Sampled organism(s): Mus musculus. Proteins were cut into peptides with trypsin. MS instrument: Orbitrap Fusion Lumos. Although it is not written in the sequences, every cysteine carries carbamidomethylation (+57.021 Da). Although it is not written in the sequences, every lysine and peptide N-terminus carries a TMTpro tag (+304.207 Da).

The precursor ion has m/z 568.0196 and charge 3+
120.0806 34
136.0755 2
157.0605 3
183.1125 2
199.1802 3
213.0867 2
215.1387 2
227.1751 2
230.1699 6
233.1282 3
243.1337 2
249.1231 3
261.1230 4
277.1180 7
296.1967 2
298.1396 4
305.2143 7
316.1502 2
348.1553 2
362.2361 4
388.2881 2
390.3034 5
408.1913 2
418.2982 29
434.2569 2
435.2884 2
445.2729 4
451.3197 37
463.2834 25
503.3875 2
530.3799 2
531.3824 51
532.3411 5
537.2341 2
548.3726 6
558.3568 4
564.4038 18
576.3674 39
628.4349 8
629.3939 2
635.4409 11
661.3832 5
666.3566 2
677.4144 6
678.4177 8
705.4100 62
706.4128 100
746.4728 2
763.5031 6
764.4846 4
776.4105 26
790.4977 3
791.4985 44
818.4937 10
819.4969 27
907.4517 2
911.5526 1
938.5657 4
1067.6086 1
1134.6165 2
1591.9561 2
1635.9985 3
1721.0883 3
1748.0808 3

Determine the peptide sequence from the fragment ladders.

The precursor is at m/z 568.0196, its charge is 3+, and its neutral mass is 1701.037 Da.

y ions, from the C-terminus, starting at water plus a proton (19.018):
y1 451.3197: +432.3019 = K(+304.21)
y2 564.4038: +113.0841 = L/I
y3 635.4409: +71.0371 = A
y4 764.4846: +129.0437 = E
y5 911.5526: +147.0680 = F
What is left from the last y ion to MH+: 790.49 = an unread stretch

In the b series, reading runs from the N-terminus and begins at a proton (1.007):
b1 418.2982: +417.2909 = L/I with the terminal +304.21
b2 531.3824: +113.0842 = L/I
b3 628.4349: +97.0525 = P
b4 791.4985: +163.0636 = Y
b5 938.5657: +147.0672 = F
b6 1067.6086: +129.0429 = E
Going from the last b ion to the whole peptide (MH+ minus water): 616.43 = an unread stretch

The peptide matched here is IIPYFEALK; its mass is calculated as 1701.036 Da. Telling L from I takes more than these masses.

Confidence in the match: high, 99%
Ion assignments: {"531.3824": "b2", "791.4985": "b4", "451.3197": "y1", "120.0806": "imm(F)", "418.2982": "b1", "564.4038": "y2", "635.4409": "y3", "628.4349": "b3", "305.2143": "whole tag", "763.5031": "a4", "390.3034": "a1", "764.4846": "y4", "938.5657": "b5", "537.2341": "internal PYFE", "408.1913": "internal PYF", "746.4728": "y4-H2O", "136.0755": "imm(Y)", "503.3875": "a2", "348.1553": "internal FEA", "1067.6086": "b6", "911.5526": "y5"}